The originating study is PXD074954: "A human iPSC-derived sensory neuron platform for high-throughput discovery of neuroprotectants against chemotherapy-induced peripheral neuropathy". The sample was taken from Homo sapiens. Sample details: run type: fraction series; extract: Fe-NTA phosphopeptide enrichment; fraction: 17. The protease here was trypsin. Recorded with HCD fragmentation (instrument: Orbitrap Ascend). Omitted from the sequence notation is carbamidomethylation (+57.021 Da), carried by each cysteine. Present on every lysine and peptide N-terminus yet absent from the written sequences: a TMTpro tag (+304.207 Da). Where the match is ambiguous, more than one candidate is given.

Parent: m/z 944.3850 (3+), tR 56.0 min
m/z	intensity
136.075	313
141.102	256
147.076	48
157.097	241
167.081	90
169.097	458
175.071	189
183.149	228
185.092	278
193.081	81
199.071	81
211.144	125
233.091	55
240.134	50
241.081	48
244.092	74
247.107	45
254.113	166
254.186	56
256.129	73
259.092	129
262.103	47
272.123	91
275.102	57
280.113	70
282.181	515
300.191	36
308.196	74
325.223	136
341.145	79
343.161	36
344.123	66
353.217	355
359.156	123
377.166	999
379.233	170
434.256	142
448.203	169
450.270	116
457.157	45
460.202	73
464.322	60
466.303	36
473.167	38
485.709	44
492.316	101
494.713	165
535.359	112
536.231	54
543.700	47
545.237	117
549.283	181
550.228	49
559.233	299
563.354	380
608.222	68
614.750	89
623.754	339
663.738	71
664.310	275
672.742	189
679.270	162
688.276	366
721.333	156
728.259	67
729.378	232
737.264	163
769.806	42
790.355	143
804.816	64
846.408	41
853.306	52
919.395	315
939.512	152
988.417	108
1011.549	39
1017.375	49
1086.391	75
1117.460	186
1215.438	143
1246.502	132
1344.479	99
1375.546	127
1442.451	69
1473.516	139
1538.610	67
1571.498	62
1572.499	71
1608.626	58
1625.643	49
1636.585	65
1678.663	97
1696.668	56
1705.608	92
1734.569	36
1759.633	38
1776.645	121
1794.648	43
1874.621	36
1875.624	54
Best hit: EDDGS[Phospho]ES[Phospho]EEEYSAPLPALAPSSS
Confidence: 99%
Modified residues: phosphorylation on S5 and phosphorylation on S7; Theoretical neutral mass: 2830.1319 Da; Bonds covered: 14 of 22; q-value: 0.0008; From protein: Peptidyl-glycine alpha-amidating monooxygenase (PAM, P19021); Residues: 951-973; Species: Homo sapiens; Precursor neutral mass: 2830.133 Da
Assigned peaks: y2 +SS at 193.081; y3 +S at 280.113; y4 +P at 377.166; y5 +A at 448.203; y8 +PAL at 729.378; y10 +PL at 939.512; b1 +E at 434.256; b2 +D at 549.283; b3 +D at 664.310; b4 +G at 721.333; b6 +S[Phospho]E at 1017.375; b9 +S[Phospho]EE at 1442.451; b10 +E at 1571.498; b11 +Y at 1734.569; y2-H2O at 175.071; y3-H2O at 262.103; y4-H2O at 359.156; b5-H3PO4 at 790.355; b6-H3PO4 at 919.395; b7-H3PO4 at 1086.391; b8-H3PO4 at 1215.438; b9-H3PO4 at 1344.479; b10-H3PO4 at 1473.516; b11-H3PO4 at 1636.585; b13-H3PO4 at 1794.648; b13-H2O at 1874.621; internal PSS-H2O at 254.113; internal SAP at 256.129; internal PSS at 272.123; internal APL at 282.181; internal PLP at 308.196; internal APSS at 343.161; internal PALA at 353.217; internal APLP at 379.233; internal PALAP at 450.270; internal PLPAL at 492.316; internal PLPALA at 563.354; Y immonium at 136.075; b10+i at 1572.499; b13-H2O+i at 1875.624